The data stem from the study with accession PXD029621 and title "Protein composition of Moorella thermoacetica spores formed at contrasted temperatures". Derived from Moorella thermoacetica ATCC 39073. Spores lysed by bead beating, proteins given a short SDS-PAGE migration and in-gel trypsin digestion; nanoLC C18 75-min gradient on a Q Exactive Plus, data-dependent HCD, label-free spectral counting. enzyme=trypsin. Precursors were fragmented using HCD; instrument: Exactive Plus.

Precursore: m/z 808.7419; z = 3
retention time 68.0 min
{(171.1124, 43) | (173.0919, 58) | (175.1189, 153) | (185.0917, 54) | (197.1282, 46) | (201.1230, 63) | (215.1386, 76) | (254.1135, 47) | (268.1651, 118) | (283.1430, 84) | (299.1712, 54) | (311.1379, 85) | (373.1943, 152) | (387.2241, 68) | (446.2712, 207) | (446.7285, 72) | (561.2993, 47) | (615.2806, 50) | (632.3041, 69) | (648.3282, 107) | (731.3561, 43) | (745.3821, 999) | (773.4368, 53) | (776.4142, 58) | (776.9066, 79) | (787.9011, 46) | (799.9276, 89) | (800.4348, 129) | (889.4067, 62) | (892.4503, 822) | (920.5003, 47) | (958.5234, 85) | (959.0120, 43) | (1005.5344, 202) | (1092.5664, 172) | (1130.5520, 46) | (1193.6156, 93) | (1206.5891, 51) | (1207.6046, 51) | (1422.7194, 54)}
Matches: {"ATITNMGAELGATTSIFPSDAVTR": "firm"}
Theoretical neutral mass: 2423.2002 Da
Precursor mass error: +1.5 ppm
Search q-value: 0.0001
Residues whose order the peaks leave open: A1-T2, I3-T4, N5-M6, G7-E9, G11-A12, A21-T23
Peaks accounted for: y7 at 745.3821; y8 at 892.4503; y4 at 446.2712; y9 at 1005.5344; y10 at 1092.5664; y1 at 175.1189; y7^2 at 373.1943; b3-H2O at 268.1651; y6 at 648.3282; y11 at 1193.6156; internal TI at 215.1386; y8^2 at 446.7285; b6 at 632.3041; b4 at 387.2241; internal SI at 201.1230; b9 at 889.4067; b2 at 173.0919; internal PS at 185.0917; y14 at 1422.7194; b6-NH3 at 615.2806; y5 at 561.2993; b12 at 1130.5520; internal TI-H2O at 197.1282; internal LG at 171.1124